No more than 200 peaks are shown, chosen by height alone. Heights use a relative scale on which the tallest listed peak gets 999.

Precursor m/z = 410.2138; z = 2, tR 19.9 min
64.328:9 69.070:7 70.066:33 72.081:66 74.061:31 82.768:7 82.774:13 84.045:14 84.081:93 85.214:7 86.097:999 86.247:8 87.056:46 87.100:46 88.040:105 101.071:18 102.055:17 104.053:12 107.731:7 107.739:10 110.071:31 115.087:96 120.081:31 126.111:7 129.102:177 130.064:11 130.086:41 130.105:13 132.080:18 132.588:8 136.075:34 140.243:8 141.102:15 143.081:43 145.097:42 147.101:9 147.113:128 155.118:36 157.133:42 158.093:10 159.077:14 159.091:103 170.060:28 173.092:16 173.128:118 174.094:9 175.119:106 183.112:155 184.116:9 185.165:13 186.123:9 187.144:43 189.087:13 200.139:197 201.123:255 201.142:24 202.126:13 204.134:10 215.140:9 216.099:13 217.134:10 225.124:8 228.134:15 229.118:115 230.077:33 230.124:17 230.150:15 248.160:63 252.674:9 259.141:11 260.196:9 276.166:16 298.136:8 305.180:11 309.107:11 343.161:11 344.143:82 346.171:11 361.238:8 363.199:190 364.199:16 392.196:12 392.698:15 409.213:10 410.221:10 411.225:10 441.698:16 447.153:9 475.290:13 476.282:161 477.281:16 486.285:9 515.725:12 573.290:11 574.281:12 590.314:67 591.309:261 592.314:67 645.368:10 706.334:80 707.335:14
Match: LDDISTR
Confidence in the match: almost certain, 99%
Alternative assignments: none
Chemical formula: C33H58N10O14 | Monoisotopic mass: 818.4134 Da | Explained intensity: 53% | Backbone bonds with an ion: 6 of 6 | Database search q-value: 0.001 | Stretches of unproven order: none
What each peak is: y1 (175.12); y2 (276.17); y3 (363.20); y4 (476.28); y5 (591.31); y6 (706.33); b2 (229.12); b3 (344.14); y1-NH3 (158.09); y2-NH3 (259.14); y3-NH3 (346.17); y5-NH3 (574.28); a2 (201.12); ST internal (189.09); immonium T (74.06); immonium L/I (86.10); immonium D (88.04); immonium L/I isotope (87.10); a2 isotope (202.13); b2 isotope (230.12); y3 isotope (364.20); y4 isotope (477.28); y5 isotope (592.31); y6 isotope (707.34)

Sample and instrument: Enzyme used for proteolysis: trypsin.